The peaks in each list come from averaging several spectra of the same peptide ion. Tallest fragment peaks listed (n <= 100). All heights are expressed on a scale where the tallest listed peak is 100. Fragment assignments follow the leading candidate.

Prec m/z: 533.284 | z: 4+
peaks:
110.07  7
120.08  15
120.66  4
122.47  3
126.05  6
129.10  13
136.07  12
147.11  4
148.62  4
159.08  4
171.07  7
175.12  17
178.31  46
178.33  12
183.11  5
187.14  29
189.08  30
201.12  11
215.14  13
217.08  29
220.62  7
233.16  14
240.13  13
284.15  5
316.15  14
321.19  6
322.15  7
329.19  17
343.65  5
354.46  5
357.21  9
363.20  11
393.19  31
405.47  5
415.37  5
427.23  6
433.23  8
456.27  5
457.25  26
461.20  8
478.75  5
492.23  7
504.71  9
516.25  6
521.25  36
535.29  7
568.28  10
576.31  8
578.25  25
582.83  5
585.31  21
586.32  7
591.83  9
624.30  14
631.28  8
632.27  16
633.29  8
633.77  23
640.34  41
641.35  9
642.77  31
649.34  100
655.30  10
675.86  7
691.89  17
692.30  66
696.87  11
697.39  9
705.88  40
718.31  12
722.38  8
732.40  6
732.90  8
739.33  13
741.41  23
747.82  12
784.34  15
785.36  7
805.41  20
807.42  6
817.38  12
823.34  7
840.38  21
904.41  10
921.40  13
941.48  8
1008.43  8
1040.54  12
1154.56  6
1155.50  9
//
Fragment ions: y(1) at 175.12, y(2) at 322.15, y(3) at 393.19, y(4) at 521.25, b(3) at 357.21, b(4) at 456.27, b(5) at 585.31, b(6) at 722.38, b(8)++ at 478.75, b(9)++ at 535.29, b(10)++ at 591.83, b(11)++ at 649.34, b(11)+++ at 433.23, b(12)++ at 705.88, b(13)++ at 741.41, b(14)++ at 805.41, y(3)-CH4SO at 329.19, y(4)-CH4SO at 457.25, y(5)-NH3 at 632.27, b(2)-H2O at 240.13, b(5)-NH3 at 568.28, b(5)-H2O++ at 284.15, b(10)-H2O++ at 582.83, b(11)-H2O++ at 640.34, b(12)-H2O++ at 696.87, b(13)-H2O++ at 732.40, b(13)-NH3++ at 732.90, PHILD internal at 576.31, immonium H at 110.07, b(5) M+1 at 586.32
Peptide: EKVVEHPHILDIAQQAM(+15.99)R, high, 99%
Modifications: oxidation on M17; Source protein: Peptidase T (pepT, P29745); Protein's organism: Escherichia coli; Residues the ladder does not order: E1-V3, P7-H8

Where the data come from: Sample species: Escherichia coli. Fragmentation used: HCD.